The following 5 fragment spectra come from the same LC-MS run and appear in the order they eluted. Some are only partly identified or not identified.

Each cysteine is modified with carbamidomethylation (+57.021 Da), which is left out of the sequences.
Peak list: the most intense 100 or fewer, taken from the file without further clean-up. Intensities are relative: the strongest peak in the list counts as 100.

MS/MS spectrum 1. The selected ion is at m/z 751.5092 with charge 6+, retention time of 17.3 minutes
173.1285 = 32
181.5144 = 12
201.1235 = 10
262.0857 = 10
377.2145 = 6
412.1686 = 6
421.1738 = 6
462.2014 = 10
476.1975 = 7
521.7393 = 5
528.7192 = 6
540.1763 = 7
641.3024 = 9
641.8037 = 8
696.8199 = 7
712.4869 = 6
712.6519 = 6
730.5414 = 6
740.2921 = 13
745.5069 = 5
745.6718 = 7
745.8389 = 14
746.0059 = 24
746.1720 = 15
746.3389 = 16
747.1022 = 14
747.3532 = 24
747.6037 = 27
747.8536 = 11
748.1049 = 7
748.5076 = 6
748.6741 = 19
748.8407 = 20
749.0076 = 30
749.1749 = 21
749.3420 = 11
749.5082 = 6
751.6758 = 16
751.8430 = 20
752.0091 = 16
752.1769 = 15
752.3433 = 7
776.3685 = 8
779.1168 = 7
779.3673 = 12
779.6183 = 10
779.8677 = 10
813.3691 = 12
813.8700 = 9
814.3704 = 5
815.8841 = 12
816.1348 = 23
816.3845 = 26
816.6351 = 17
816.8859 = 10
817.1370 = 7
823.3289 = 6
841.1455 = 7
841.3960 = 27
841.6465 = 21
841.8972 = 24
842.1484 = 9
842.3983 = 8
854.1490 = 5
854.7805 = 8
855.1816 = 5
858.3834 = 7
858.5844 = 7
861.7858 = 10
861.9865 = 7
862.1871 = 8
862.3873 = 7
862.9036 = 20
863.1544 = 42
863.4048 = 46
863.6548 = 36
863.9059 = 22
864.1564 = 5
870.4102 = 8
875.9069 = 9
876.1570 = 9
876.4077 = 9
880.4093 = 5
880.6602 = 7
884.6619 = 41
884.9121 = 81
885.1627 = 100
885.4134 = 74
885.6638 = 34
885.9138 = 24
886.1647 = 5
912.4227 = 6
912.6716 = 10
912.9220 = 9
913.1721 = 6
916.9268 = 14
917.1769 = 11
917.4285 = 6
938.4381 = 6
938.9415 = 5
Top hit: TVNM(+15.99)YDTQSSTFQPRPEGPFEAEHITDQPAAHEHFDTTR
Confidence: highly likely, 90%
Other possibilities: none
Modified residues: oxidation on M4 | Molecular formula: C194H283N55O68S | Cleavages seen: 9 of 38 | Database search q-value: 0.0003 | Taxon: Chlamydomonas reinhardtii
Peak identities: 173.13 [a2], 749.01 [prec-NH3^6 iso2], 749.17 [prec-NH3^6 iso3], 748.84 [prec-NH3^6 iso1], 748.67 [prec-NH3^6], 740.29 [b6], 813.37 [y14^2], 201.12 [b2], 462.20 [b4], 641.30 [y11^2], 813.87 [y14^2 iso1], 776.37 [y6], 641.80 [y11^2 iso1], 696.82 [y12-NH3^2], 938.44 [y16^2], 748.51 [prec-H2O^6], 823.33 [b7-H2O], 377.21 [y3], 521.74 [y8^2], 814.37 [y14^2 iso2], 938.94 [y16^2 iso1]

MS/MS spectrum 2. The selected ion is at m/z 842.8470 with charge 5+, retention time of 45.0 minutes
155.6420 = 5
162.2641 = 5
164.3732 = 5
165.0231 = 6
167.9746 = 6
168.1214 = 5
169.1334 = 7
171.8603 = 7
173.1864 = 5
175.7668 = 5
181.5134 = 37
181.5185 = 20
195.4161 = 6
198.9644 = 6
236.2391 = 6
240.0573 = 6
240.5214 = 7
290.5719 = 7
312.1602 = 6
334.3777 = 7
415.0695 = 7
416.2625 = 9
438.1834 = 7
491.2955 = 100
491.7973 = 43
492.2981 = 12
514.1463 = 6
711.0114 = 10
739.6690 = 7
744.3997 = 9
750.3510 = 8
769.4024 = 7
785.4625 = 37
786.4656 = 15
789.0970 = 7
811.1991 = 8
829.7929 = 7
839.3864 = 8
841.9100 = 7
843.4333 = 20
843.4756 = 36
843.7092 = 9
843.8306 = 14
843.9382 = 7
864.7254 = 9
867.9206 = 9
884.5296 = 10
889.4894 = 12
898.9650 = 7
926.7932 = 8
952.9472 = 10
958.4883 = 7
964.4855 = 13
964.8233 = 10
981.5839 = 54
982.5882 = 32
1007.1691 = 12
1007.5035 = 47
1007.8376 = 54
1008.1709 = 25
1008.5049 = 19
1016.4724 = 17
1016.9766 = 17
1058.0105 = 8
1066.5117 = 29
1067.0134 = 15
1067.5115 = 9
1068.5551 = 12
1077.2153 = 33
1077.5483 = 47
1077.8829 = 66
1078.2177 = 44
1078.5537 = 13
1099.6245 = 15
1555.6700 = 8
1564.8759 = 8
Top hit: EELHGGEEEGAVMHSVLVQVPQRPPALEPLPVGGAALLQR
Confidence: about even, 60%
Other possibilities: something unlisted [about even, 40%]
Peak identities: 491.30 [y10^2], 1077.88 [b30^3 iso2], 981.58 [y10], 1077.55 [b30^3 iso1], 1078.22 [b30^3 iso3], 491.80 [y10^2 iso1], 785.46 [y8], 1077.22 [b30^3], 982.59 [y10 iso1], 1016.47 [b19^2], 1016.98 [b19^2 iso1], 786.47 [y8 iso1], 1007.17 [b28^3], 492.30 [y10^2 iso2], 711.01 [b20^3], 884.53 [y9], 416.26 [y3]

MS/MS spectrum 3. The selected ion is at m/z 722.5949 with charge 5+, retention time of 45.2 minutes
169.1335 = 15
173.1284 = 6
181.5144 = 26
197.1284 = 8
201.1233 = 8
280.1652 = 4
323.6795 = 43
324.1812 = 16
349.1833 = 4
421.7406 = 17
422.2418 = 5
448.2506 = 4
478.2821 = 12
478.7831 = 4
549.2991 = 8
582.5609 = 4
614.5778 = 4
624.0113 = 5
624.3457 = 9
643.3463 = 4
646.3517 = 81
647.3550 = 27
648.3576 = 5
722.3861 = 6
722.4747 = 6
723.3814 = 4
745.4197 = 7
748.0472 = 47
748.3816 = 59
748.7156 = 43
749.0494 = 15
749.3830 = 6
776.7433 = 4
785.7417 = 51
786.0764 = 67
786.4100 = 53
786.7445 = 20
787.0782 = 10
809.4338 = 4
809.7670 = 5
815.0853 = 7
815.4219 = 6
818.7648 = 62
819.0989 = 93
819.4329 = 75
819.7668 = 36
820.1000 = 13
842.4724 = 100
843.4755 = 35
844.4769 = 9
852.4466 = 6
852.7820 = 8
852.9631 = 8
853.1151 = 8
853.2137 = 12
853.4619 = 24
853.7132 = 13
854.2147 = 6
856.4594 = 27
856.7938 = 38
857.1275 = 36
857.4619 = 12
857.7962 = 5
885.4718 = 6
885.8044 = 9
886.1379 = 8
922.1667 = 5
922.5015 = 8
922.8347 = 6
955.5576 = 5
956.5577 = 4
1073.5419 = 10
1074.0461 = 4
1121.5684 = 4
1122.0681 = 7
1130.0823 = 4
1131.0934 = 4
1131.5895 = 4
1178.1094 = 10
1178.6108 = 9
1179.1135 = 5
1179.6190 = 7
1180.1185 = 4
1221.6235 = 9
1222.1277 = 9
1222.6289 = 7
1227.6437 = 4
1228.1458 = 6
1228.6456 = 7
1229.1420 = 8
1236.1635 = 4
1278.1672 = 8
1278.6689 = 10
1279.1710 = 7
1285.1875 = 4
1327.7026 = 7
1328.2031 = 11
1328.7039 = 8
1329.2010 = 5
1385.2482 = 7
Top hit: VTPPGPVPLREGTLDVGRVEPCDIVLPVPTVSSR
Confidence: highly likely, 90%
Other possibilities: none
Modified residues: only the fixed ones | Molecular formula: C159H266N44O49S | Cleavages seen: 10 of 33 | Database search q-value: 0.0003 | Taxon: Chlamydomonas reinhardtii
Peak identities: 842.47 [y8], 646.35 [y6], 323.68 [y6^2], 843.48 [y8 iso1], 647.36 [y6 iso1], 421.74 [y8^2], 324.18 [y6^2 iso1], 169.13 [internal PV-CO], 478.28 [y9^2], 1328.20 [b25^2 iso1], 1278.67 [b24^2 iso1], 885.80 [b25^3 iso1], 844.48 [y8 iso2], 1221.62 [b23^2], 1222.13 [b23^2 iso1], 201.12 [b2], 1328.70 [b25^2 iso2], 549.30 [b6], 853.12 [b24^3 iso2], 852.78 [b24^3 iso1], 886.14 [b25^3 iso2], 197.13 [internal PV], 1278.17 [b24^2], 1279.17 [b24^2 iso2], 1222.63 [b23^2 iso2], 1327.70 [b25^2], 745.42 [b8], 852.45 [b24^3], 173.13 [a2], 885.47 [b25^3], 955.56 [y9], 422.24 [y8^2 iso1], 1329.20 [b25^2 iso3], 648.36 [y6 iso2], 280.17 [b3-H2O], 478.78 [y9^2 iso1], 448.25 [y4], 956.56 [y9 iso1], 349.18 [y3]

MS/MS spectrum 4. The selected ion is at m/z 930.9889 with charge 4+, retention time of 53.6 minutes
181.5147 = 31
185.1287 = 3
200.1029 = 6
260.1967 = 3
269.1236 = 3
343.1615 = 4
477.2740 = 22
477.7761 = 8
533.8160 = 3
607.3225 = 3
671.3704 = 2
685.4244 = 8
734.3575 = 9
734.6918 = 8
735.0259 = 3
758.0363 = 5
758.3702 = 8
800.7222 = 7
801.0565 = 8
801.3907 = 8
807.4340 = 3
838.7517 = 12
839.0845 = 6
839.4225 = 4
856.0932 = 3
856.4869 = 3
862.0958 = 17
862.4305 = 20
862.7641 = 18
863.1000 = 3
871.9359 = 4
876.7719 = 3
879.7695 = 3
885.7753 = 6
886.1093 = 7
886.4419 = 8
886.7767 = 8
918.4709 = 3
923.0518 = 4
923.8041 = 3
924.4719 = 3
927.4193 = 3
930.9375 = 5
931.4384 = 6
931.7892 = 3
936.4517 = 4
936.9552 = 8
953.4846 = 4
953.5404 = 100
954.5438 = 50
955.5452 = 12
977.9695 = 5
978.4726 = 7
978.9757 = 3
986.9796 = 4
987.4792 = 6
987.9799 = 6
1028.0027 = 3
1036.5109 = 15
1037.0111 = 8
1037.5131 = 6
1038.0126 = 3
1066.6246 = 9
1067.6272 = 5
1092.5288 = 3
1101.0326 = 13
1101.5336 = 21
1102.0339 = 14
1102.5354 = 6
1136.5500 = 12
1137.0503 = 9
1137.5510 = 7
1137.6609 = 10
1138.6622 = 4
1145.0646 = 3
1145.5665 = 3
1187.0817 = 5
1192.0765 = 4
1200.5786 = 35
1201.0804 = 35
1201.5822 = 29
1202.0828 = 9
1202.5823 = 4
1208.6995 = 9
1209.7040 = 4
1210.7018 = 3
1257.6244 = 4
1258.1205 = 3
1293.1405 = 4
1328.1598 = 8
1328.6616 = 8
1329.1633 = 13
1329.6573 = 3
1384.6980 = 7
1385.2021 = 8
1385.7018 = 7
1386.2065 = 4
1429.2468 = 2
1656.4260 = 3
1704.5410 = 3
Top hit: LKDAGVSFESFEHPPVMTVEAQIAALPGNPQTVLK
Confidence: highly likely, 90%
Other possibilities: none
Modified residues: none | Molecular formula: C168H266N42O51S | Cleavages seen: 14 of 34 | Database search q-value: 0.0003 | Taxon: Chlamydomonas reinhardtii
Peak identities: 953.54 [y9], 954.54 [y9 iso1], 1200.58 [b22^2], 1201.08 [b22^2 iso1], 1201.58 [b22^2 iso2], 477.27 [y9^2], 1101.53 [b20^2 iso1], 862.43 [b24^3 iso1], 862.76 [b24^3 iso2], 862.10 [b24^3], 1036.51 [b19^2], 1102.03 [b20^2 iso2], 1329.16 [b25^2 iso2], 1101.03 [b20^2], 1136.55 [b21^2], 955.55 [y9 iso2], 1137.66 [y11], 1202.08 [b22^2 iso3], 1208.70 [y12], 1066.62 [y10], 1137.05 [b21^2 iso1], 734.36 [b20^3], 1037.01 [b19^2 iso1], 685.42 [y6], 734.69 [b20^3 iso1], 1328.16 [b25^2], 758.37 [b21^3 iso1], 1328.66 [b25^2 iso1], 936.96 [b17^2 iso1], 1385.20 [b26^2 iso1], 477.78 [y9^2 iso1], 886.78 [b25^3 iso3], 886.44 [b25^3 iso2], 801.06 [b22^3 iso1], 801.39 [b22^3 iso2], 1385.70 [b26^2 iso2], 978.47 [b18-NH3^2], 1137.55 [b21^2 iso2], 886.11 [b25^3 iso1], 800.72 [b22^3], 1384.70 [b26^2], 885.78 [b25^3], 1037.51 [b19^2 iso2], 1102.54 [b20^2 iso3], 200.10 [internal AQ], 987.48 [b18^2 iso1], 987.98 [b18^2 iso2], 1067.63 [y10 iso1], 977.97 [b18-H2O^2], 758.04 [b21^3], 1138.66 [y11 iso1], 343.16 [internal DAGV], 936.45 [b17^2], 1192.08 [b22-NH3^2], 1209.70 [y12 iso1], 986.98 [b18^2], 1386.21 [b26^2 iso3], 735.03 [b20^3 iso2], 863.10 [b24^3 iso3], 1038.01 [b19^2 iso3], 978.98 [b18-NH3^2 iso1], 856.49 [y8], 260.20 [y2], 185.13 [internal IA], 533.82 [y10^2], 1092.53 [b20-NH3^2], 1028.00 [b19-NH3^2], 269.12 [internal PGN], 1210.70 [y12 iso2], 1329.66 [b25^2 iso3], 671.37 [b7]

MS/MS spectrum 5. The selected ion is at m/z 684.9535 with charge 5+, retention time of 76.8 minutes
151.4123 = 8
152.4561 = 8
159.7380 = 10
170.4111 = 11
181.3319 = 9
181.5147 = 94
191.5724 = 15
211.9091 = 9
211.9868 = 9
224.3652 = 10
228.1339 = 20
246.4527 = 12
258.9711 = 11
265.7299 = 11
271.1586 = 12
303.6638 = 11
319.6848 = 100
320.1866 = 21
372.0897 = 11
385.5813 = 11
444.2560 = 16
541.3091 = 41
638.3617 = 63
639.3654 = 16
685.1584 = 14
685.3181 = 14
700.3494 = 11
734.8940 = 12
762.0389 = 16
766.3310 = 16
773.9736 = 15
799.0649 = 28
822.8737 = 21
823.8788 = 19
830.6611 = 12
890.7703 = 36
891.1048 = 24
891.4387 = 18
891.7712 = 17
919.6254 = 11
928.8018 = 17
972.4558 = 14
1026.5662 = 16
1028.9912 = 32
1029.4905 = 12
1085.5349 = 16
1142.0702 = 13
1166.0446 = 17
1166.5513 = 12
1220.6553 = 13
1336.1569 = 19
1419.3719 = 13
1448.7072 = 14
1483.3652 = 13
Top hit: AGVLCLLADLLADDGGSHGSRFPAFELPPPTRA
Confidence: about even, 60%
Other possibilities: something unlisted [about even, 40%]
Peak identities: 319.68 [y6^2], 638.36 [y6], 541.31 [y5], 890.77 [b26^3], 799.06 [y23^3], 891.10 [b26^3 iso1], 320.19 [y6^2 iso1], 228.13 [b3], 891.44 [b26^3 iso2], 891.77 [b26^3 iso3], 444.26 [y4], 1026.57 [b10], 639.37 [y6 iso1], 271.16 [y5^2]

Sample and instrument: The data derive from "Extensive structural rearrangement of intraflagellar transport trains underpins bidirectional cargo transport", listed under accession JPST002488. The specimen is from Chlamydomonas reinhardtii. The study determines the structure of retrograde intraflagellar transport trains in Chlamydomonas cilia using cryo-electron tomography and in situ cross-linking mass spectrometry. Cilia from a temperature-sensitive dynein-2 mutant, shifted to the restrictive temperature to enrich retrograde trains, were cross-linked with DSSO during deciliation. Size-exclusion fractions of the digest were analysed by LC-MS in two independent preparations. Conditions of this sample: strain: CC-4422 (dhc1b-3, mt+); genotype: dhc1b-3 temperature-sensitive dynein-2 heavy chain mutant; material: cilia; treatment: 34 °C for 10 hours, in situ DSSO cross-linking; medium: Tris-acetate-phosphate (TAP); extract: DSSO cross-linked peptides, size exclusion chromatography fraction; fraction: SEC B2. The digest was prepared with trypsin. Which instrument? Orbitrap Eclipse.